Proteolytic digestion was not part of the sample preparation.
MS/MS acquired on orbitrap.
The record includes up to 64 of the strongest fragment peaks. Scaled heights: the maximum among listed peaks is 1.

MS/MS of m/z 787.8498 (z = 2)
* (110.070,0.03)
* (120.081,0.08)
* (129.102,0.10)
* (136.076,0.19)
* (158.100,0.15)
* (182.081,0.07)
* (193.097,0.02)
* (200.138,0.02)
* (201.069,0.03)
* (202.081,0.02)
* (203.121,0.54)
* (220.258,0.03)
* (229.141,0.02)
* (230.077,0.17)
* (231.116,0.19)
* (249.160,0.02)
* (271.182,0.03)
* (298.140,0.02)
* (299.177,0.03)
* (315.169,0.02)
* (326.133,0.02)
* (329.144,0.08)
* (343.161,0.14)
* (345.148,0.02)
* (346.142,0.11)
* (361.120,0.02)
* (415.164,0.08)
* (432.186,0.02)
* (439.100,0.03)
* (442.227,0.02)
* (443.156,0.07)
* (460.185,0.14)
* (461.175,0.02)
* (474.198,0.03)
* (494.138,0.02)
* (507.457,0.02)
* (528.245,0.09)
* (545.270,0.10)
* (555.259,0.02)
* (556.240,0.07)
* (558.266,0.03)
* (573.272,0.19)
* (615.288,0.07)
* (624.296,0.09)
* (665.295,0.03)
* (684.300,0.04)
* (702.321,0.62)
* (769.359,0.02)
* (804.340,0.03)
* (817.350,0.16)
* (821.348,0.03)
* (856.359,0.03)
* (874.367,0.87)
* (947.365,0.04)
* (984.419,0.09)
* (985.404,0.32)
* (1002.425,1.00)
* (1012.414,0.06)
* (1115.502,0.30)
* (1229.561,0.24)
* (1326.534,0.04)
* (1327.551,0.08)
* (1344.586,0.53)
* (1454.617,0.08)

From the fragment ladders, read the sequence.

The precursor's neutral mass is 1573.685 Da, given m/z 787.8498 and charge 2+.

y series (read from the C-terminus; start 19.018, water plus a proton):
y1 182.081: +163.063 = Y
y2 345.148: +163.067 = Y
y4 558.266: +213.118 = perhaps G + R, or N + V (order unknown)
y5 615.288: +57.022 = G
y6 702.321: +87.033 = S
y7 817.350: +115.029 = D
y8 874.367: +57.017 = G
y9 1002.425: +128.058 = Q
y10 1115.502: +113.077 = L/I
y11 1229.561: +114.059 = N
y12 1344.586: +115.025 = D
Last y ion to MH+: 230.11 = perhaps E + T, or M + V (order unknown)

Stepping through the b ions from the N-terminus, beginning from a proton (1.007):
b2 231.116: +230.109 = perhaps E + T, or M + V (order unknown)
b3 346.142: +115.026 = D
b4 460.185: +114.043 = N
b5 573.272: +113.087 = L/I

Sequence with mass gaps: [gap 230.109]DNLQGDSG[gap 213.118]YY. I and L are not distinguished.

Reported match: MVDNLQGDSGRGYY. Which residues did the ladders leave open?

- MV: calculated 230.109, observed 230.109
- RG: calculated 213.123, observed 213.118
The peptide's calculated mass is 1573.683 Da.

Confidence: very strong, 99%
Interpreted peaks: 1002.425 y9, 874.367 y8, 702.321 y6, 203.121 a2, 1344.586 y12, 985.404 y9-NH3, 1115.502 y10, 1229.561 y11, 231.116 b2, 573.272 b5, 136.076 imm Y, 230.077 DN internal, 817.350 y7, 460.185 b4, 343.161 DNL internal, 346.142 b3, 984.419 y9-H2O, 329.144 VDN internal, 1327.551 y12-NH3, 615.288 y5, 556.240 b5-NH3, 182.081 y1, 443.156 b4-NH3, 684.300 b6-NH3, 856.359 b8-NH3, 558.266 y4, 442.227 VDNL internal, 202.081 DN-CO internal, 555.259 b5-H2O, 345.148 y2